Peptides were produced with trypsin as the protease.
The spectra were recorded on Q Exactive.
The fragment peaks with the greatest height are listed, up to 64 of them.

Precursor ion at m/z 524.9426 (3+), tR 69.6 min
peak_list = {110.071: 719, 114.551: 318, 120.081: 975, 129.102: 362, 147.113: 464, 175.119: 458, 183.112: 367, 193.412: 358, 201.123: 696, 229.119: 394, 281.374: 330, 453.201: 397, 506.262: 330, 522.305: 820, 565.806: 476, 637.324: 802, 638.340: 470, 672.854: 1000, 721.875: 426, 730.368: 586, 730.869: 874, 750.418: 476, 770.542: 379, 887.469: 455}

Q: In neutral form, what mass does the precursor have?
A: Result 1571.806 Da; calc: (m/z − 1.00728) × 3.

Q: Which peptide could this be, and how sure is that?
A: LDSQK[GG]HIDFSLR (0.99)

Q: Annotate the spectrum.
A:
  175.119 y1
  522.305 y4
  637.324 y5
  750.418 y6
  887.469 y7
  672.854 y10(2+)
  730.368 y11(2+)
  229.119 b2
  201.123 a2
  110.071 immonium H
  120.081 immonium F
  730.869 y11(2+) iso1